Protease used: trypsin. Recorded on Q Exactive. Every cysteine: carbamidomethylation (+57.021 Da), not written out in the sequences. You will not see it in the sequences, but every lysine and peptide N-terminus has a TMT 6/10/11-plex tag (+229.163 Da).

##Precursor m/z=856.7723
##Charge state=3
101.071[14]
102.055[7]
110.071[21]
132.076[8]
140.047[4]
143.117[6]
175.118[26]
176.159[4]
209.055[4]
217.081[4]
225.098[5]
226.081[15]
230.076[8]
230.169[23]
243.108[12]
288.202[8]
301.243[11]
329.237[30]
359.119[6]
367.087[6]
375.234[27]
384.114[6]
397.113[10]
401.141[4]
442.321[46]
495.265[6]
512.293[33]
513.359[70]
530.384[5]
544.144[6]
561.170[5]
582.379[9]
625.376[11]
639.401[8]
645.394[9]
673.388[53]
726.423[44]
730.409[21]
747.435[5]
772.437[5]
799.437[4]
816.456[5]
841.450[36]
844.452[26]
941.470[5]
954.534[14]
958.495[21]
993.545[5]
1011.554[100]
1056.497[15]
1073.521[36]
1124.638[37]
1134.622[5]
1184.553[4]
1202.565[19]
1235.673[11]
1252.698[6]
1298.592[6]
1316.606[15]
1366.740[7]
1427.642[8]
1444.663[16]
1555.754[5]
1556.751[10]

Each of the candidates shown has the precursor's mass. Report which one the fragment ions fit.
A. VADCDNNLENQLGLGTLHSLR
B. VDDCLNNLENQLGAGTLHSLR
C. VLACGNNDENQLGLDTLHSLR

Which one? C, VLACGNNDENQLGLDTLHSLR. Compare the matched b and y ions: 7 for A, 7 for B and 23 for C.

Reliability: confident, 99%
Assigned peaks: 175.118 = y1, 288.202 = y2, 375.234 = y3, 512.293 = y4, 625.376 = y5, 726.423 = y6, 841.450 = y7, 954.534 = y8, 1011.554 = y9, 1124.638 = y10, 1252.698 = y11, 1366.740 = y12, 329.237 = b1, 442.321 = b2, 513.359 = b3, 673.388 = b4, 730.409 = b5, 844.452 = b6, 958.495 = b7, 1073.521 = b8, 1202.565 = b9, 1316.606 = b10, 1444.663 = b11, 495.265 = y4-17, 993.545 = y9-18, 1235.673 = y11-17, 941.470 = b7-17, 1056.497 = b8-17, 1184.553 = b9-18, 1298.592 = b10-18, 1427.642 = b11-17, 301.243 = a1, 645.394 = a4, 816.456 = a6, 217.081 = int(DT), 225.098 = int(HS), 230.076 = int(ND), 243.108 = int(NQ), 359.119 = int(NDE), 401.141 = int(GNND), 101.071 = imm Q, 102.055 = imm E, 110.071 = imm H, 230.169 = tag ion